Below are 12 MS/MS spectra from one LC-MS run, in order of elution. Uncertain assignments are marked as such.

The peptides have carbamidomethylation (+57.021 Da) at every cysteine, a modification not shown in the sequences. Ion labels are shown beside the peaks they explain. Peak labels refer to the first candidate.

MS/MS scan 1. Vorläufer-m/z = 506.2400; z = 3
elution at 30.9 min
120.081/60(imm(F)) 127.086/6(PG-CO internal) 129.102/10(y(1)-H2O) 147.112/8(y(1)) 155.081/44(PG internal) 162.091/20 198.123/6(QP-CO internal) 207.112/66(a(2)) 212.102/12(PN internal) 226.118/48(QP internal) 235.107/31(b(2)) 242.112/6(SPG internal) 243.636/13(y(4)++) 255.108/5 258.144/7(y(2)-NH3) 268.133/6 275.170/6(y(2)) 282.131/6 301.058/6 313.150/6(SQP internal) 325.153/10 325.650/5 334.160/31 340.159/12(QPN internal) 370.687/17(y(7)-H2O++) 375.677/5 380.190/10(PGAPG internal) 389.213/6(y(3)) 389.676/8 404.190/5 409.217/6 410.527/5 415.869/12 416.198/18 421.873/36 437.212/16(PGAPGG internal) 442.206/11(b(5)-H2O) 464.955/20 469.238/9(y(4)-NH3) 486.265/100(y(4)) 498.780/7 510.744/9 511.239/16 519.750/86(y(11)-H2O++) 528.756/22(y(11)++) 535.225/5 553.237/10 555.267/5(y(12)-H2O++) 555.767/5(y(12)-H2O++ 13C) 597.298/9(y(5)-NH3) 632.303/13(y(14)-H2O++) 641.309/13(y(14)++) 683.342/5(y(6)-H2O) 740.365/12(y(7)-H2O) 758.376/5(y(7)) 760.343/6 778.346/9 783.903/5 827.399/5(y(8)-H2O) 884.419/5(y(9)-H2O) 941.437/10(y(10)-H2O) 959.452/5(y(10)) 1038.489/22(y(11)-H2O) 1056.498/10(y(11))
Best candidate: FSPGAPGGSGSQPNQK with an M+1 precursor
Confidence: strong
Other contenders: none
Matched intensity: 73% | Backbone bonds with an ion: 8 of 15

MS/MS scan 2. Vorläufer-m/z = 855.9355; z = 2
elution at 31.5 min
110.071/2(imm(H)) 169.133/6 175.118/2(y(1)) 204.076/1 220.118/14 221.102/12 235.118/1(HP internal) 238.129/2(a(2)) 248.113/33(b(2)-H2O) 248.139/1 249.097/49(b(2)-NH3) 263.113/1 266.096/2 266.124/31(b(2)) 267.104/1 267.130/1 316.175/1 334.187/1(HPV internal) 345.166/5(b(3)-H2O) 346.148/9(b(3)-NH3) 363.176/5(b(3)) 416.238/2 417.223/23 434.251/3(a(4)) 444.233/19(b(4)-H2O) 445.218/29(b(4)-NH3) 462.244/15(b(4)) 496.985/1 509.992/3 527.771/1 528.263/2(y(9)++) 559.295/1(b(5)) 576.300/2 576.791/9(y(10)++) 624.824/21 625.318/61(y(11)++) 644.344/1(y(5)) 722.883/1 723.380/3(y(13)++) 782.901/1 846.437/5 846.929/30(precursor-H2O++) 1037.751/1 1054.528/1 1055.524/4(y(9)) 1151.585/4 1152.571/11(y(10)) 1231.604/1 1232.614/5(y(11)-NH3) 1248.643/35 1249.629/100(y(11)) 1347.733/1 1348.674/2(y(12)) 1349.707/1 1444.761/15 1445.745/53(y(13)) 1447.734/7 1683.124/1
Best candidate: QHPVPPPAQN[+0.9840]QNQVR
Confidence: weak
Other contenders: QHPVPPPAQ[+0.9840]NQNQVR [weak]
The site of the modification is ambiguous.

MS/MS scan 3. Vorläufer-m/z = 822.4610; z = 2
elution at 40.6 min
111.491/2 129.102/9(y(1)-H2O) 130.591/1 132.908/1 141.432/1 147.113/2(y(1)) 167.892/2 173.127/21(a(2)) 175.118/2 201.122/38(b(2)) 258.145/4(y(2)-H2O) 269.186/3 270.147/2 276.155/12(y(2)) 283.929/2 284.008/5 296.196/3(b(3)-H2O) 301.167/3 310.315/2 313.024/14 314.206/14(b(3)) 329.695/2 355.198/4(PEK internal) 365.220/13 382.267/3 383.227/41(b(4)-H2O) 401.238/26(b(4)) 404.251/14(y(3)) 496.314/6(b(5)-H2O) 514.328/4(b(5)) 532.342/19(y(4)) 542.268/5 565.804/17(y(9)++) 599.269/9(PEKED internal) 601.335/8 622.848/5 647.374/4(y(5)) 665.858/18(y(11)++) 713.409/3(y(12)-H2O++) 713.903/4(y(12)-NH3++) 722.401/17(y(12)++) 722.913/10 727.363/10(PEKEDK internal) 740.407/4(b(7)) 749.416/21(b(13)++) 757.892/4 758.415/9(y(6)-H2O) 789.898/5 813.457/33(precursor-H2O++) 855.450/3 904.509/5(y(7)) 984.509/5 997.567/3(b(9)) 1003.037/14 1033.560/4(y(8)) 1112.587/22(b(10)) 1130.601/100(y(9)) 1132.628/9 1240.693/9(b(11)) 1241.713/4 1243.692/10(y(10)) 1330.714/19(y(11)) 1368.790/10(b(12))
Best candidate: SLLSLPEKEDKKEK
Confidence: very strong
Other contenders: none
Error: -4.1 ppm | Matched intensity: 81% | Backbone bonds with an ion: 11 of 13

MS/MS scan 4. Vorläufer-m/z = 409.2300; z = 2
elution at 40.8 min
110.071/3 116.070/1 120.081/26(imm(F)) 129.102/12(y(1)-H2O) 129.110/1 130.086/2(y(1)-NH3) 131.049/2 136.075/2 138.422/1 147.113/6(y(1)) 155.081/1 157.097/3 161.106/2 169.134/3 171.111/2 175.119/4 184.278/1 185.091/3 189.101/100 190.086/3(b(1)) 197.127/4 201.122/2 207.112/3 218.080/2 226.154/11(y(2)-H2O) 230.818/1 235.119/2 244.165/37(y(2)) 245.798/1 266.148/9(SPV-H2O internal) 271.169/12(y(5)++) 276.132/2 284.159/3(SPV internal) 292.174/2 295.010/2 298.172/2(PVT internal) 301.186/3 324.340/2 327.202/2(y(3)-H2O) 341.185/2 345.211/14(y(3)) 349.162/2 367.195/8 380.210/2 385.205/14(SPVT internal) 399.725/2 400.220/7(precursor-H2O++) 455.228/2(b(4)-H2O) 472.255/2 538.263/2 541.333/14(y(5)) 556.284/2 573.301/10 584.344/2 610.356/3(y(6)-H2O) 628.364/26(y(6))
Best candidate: [+42.0106]-FSPVTPK
Confidence: strong
Other contenders: none
Error: +8.9 ppm | Matched intensity: 52% | Backbone bonds with an ion: 5 of 6

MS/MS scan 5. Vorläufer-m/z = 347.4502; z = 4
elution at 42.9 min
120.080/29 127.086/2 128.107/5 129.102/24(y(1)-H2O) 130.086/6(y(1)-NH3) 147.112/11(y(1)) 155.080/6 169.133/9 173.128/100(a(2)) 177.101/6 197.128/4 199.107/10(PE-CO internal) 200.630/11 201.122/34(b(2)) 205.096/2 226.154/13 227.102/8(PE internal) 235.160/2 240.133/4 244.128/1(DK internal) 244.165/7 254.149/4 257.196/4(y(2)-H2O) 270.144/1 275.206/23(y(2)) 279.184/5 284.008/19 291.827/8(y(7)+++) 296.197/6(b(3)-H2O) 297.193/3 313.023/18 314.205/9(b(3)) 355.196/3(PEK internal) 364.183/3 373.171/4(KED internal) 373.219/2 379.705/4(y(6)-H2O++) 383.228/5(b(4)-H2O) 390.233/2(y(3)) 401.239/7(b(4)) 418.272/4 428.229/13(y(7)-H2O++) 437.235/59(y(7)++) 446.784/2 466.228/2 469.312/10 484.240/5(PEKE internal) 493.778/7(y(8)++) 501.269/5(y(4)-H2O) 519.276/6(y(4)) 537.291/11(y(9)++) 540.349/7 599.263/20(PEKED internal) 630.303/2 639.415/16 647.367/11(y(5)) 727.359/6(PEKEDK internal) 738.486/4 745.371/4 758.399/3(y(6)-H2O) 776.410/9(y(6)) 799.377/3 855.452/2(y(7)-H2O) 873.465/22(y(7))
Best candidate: SLLSLPEKEDKK
Confidence: very strong
Other contenders: none
Error: -3.5 ppm | Matched intensity: 68% | Backbone bonds with an ion: 10 of 11

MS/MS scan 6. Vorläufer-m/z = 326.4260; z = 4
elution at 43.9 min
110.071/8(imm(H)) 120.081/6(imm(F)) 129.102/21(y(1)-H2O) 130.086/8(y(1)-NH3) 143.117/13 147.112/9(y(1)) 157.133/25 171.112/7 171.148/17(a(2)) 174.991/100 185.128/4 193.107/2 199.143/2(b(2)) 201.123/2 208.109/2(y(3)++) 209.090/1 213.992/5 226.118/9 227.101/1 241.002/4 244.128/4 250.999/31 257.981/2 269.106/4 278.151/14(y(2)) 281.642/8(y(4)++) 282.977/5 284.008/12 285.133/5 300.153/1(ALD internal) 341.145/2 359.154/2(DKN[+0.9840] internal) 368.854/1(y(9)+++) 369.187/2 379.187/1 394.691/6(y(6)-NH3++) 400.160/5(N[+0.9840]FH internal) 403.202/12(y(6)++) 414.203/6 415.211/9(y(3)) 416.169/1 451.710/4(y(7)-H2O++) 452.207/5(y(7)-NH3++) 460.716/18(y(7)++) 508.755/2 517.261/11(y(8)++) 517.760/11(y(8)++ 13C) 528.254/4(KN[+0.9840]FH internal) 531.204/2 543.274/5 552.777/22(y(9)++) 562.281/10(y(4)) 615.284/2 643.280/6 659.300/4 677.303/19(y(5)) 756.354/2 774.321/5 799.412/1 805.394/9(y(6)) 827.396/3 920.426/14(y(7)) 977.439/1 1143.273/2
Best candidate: VVALDKN[+0.9840]FHMK
Confidence: very strong
Other contenders: none
Error: -4.1 ppm | Matched intensity: 47% | Backbone bonds with an ion: 9 of 10

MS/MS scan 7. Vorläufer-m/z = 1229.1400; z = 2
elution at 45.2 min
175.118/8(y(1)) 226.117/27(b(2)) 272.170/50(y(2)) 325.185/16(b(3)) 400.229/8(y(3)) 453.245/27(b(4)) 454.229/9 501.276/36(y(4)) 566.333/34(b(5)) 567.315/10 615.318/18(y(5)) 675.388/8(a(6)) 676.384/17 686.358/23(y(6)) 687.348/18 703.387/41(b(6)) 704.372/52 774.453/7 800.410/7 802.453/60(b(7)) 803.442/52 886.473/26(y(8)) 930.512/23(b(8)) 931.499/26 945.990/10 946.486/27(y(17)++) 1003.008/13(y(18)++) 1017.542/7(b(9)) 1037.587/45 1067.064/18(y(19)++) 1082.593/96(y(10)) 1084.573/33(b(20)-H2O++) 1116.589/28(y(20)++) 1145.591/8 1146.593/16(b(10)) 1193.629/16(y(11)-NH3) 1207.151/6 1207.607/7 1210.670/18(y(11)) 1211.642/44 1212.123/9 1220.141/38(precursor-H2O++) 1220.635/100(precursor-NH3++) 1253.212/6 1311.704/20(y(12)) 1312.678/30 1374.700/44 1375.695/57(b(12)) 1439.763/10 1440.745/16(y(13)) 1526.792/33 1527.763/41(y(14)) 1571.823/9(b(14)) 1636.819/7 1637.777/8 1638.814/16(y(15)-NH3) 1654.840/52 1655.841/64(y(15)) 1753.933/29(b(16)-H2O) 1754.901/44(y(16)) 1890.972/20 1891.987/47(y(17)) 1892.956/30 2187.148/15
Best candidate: PQVQLHVQSQ[+0.9840]TQPVSLANTQPR
Confidence: moderate
Other contenders: PQVQLHVQSQTQ[+0.9840]PVSLANTQPR [very weak]; PQVQLHVQ[+0.9840]SQTQPVSLANTQPR [very weak]
The site of the modification is ambiguous.

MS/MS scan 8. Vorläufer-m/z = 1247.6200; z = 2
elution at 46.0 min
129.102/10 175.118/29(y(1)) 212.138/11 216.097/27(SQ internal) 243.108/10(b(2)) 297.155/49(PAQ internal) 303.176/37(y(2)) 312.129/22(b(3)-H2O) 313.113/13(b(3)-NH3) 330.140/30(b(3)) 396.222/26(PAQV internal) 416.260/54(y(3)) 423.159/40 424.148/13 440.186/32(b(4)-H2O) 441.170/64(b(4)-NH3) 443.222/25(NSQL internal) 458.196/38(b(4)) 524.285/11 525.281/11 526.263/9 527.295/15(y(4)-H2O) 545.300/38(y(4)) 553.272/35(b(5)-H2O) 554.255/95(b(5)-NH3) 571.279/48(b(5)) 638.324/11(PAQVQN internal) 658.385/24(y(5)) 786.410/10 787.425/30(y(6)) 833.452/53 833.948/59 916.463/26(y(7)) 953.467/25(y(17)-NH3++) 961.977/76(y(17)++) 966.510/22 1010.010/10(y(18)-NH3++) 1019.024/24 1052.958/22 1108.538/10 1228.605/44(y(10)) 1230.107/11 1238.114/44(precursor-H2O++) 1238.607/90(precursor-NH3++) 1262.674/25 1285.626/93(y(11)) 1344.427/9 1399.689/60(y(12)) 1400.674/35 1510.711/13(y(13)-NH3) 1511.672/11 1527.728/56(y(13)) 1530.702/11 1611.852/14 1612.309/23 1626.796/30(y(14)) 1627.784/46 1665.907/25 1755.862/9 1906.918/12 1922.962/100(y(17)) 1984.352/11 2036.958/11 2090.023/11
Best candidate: QNSQLPAQVQNGPSQEELEIQR with an M+1 precursor
Confidence: strong
Other contenders: none
Matched intensity: 71% | Backbone bonds with an ion: 16 of 21

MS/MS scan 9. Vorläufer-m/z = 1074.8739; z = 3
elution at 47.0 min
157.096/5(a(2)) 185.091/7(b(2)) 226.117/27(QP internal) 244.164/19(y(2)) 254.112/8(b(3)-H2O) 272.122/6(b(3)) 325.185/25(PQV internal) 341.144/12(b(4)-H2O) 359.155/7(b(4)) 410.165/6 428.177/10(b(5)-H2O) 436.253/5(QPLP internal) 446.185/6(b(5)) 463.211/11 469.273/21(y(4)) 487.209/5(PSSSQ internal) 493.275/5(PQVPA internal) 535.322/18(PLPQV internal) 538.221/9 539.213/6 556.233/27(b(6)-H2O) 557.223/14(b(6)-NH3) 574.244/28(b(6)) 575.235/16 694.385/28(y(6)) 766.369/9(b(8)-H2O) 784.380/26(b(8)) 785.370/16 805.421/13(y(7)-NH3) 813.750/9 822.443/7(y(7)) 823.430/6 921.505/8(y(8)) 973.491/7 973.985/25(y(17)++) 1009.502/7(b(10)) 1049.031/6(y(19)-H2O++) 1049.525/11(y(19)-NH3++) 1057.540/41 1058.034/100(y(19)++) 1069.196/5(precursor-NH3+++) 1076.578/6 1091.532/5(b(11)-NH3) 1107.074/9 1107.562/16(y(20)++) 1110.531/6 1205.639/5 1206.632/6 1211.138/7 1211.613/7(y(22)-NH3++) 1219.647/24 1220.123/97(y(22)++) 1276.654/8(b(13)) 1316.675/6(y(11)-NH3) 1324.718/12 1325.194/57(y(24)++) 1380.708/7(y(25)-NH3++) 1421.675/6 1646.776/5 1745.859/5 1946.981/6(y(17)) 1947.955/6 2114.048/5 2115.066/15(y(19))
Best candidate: SPSSSQPLPQVPAPAQ[+0.9840]SQTQFHVQPQPQPK
Confidence: very weak
Other contenders: SPSSSQPLPQVPAPAQSQTQ[+0.9840]FHVQPQPQPK [very weak]; SPSSSQPLPQVPAPAQSQ[+0.9840]TQFHVQPQPQPK [very weak]
The site of the modification is ambiguous.

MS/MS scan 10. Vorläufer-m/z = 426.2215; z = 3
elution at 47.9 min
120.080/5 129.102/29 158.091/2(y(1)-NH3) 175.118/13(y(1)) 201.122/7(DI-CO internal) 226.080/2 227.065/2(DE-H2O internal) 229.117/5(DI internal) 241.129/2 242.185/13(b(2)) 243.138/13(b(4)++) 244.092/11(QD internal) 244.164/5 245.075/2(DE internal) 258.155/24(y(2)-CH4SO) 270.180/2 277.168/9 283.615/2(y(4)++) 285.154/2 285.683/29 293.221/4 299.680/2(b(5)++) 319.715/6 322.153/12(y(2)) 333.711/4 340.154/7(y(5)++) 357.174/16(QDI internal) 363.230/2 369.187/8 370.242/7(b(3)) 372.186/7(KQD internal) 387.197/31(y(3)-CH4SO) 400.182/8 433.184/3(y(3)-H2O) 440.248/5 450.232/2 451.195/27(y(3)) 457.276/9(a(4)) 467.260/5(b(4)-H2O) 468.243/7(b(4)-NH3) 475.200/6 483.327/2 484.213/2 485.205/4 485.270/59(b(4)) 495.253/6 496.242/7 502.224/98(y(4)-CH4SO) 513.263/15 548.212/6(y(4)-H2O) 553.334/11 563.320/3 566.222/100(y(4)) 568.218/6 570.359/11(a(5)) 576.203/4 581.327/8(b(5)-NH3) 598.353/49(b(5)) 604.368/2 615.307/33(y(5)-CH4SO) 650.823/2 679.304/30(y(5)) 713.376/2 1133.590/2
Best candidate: LKQDILDEM[+15.9949]R
Confidence: very strong
Other contenders: none
Error: -5.2 ppm | Matched intensity: 75% | Backbone bonds with an ion: 8 of 9

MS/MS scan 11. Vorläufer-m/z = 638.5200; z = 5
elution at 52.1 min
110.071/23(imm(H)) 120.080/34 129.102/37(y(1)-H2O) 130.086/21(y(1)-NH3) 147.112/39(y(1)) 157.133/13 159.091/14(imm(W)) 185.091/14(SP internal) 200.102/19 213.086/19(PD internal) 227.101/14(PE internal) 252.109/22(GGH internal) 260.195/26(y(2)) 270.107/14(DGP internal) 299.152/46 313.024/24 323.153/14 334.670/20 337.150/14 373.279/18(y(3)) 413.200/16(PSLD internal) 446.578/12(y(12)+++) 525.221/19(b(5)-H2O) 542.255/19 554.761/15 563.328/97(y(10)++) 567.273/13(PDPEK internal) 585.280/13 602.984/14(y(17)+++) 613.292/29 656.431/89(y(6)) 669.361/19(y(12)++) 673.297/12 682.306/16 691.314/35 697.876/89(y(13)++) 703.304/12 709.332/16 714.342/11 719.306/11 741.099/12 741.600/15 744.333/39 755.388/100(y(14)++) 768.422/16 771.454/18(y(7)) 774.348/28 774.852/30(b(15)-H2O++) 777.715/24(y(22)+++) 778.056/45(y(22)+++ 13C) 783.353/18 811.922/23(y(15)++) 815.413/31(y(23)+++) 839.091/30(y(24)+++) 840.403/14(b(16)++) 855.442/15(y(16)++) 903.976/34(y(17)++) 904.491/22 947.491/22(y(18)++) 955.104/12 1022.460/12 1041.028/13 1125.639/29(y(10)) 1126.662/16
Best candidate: [+42.0106]-GKDEAMAIGGHWSPSLDGPDPEKDPSVLIK
Confidence: strong
Other contenders: GK[+42.0106]DEAMAIGGHWSPSLDGPDPEKDPSVLIK [very weak]
The site of the modification is ambiguous.
Error: +4.4 ppm | Matched intensity: 64% | Backbone bonds with an ion: 16 of 29

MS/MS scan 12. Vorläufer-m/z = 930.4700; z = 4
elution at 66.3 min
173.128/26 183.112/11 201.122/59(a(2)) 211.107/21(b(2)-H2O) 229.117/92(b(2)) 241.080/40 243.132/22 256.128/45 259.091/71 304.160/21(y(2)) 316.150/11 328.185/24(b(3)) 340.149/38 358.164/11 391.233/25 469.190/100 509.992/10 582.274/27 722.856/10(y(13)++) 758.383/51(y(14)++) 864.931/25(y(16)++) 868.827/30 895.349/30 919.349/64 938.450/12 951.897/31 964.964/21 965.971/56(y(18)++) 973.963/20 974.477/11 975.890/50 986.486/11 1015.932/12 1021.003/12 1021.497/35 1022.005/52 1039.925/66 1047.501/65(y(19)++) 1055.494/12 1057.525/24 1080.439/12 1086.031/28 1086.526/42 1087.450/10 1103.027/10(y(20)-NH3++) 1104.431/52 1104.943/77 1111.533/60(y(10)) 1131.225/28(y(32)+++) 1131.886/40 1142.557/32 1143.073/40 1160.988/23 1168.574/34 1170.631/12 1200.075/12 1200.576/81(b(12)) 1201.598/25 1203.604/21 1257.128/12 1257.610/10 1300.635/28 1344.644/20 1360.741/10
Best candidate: DLVPLAQGTM[+15.9949]TGLAIQYAMNVAFSVAEGARPPEER
Confidence: moderate
Other contenders: DLVPLAQGTMTGLAIQYAM[+15.9949]NVAFSVAEGARPPEER [very weak]
The site of the modification is ambiguous.

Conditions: Species of origin: Homo sapiens. Enzymatic digestion was performed using trypsin. Ions fragmented via HCD.